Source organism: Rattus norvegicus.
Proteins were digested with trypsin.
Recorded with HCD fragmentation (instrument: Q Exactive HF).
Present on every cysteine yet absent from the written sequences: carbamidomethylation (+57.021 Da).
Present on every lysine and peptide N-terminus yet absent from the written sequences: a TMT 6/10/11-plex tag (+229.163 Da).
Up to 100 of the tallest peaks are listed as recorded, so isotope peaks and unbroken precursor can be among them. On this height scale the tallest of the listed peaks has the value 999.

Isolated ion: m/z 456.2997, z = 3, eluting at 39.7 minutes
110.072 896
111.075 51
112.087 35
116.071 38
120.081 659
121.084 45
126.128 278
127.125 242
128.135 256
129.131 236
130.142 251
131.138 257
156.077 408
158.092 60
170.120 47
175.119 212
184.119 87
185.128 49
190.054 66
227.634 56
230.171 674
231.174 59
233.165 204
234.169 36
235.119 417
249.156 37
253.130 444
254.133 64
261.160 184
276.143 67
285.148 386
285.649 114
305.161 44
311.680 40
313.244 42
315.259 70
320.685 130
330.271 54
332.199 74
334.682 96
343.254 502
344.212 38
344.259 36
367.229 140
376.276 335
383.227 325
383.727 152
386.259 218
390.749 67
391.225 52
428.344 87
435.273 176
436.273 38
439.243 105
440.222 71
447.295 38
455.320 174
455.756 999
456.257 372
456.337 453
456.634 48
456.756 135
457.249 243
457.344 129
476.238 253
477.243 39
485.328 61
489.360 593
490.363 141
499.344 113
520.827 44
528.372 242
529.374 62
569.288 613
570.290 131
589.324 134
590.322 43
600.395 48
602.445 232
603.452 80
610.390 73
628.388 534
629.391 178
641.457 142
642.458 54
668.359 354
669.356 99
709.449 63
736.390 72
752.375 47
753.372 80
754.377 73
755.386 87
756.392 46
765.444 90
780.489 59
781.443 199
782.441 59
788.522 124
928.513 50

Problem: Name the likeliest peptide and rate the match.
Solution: VGIEHLLK (confidence 0.99)

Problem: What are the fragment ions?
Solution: [(110.072, "imm. H"), (230.171, "whole tag"), (489.360, "y2"), (628.388, "b4"), (376.276, "y1"), (383.227, "b5++"), (126.128, "tag reporter"), (131.138, "tag reporter"), (128.135, "tag reporter"), (130.142, "tag reporter"), (127.125, "tag reporter"), (129.131, "tag reporter"), (602.445, "y3"), (386.259, "b2"), (629.391, "b4 13C"), (383.727, "b5++ 13C"), (490.363, "y2 13C"), (499.344, "b3"), (765.444, "b5"), (603.452, "y3 13C"), (231.174, "whole tag 13C"), (111.075, "imm. H 13C"), (600.395, "a4")]